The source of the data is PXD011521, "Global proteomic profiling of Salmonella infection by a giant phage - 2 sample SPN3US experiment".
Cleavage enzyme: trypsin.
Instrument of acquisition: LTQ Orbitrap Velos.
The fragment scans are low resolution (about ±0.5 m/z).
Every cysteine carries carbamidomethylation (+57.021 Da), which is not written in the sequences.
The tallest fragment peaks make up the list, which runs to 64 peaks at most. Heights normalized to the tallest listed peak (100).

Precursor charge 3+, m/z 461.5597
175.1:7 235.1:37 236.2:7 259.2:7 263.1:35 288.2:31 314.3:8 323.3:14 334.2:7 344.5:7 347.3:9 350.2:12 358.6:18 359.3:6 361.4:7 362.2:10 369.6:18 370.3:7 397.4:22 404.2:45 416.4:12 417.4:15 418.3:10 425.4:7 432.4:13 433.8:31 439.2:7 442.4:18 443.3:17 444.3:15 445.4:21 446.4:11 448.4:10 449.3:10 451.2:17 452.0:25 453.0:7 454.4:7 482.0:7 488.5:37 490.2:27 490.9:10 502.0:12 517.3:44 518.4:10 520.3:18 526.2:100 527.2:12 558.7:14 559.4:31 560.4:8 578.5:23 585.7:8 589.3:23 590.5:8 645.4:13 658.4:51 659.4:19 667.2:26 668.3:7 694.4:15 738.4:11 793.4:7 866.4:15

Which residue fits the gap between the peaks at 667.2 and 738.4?
Peak-to-peak difference 71.2; matches alanine (A), residue mass 71.0.

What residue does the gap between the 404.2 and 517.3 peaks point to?
The two peaks differ by 113.1; this matches leucine or isoleucine (L/I), residue mass 113.1.

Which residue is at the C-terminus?
Residue: arginine (R).

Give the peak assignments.
- y3+, 404.2
- y4+, 517.3
- y8++, 488.5
- b7++, 433.8
- b8++, 490.2
- b5+, 667.2
- b6++, 369.6
- y6++, 358.6
- b4+, 520.3
- b7+, 866.4
- y5++, 323.3
- y7++, 432.4
- y5+, 645.4
- b6+, 738.4
- y4+ 13C, 518.4
- b5+ 13C, 668.3
- y4++, 259.2
- y1+, 175.1
- b5++, 334.2

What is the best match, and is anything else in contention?
YENLFAQLNDR
Probability correct: 0.99

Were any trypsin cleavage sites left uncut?
It has none.

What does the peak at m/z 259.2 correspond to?
Ion: y4++. m/z: 259.2. Corresponds to the last 4 residues (LNDR), charge 2+.

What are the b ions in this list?
b4, b5, b6, b7 and b8.

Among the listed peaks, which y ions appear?
y1, y3, y4, y5, y6, y7 and y8.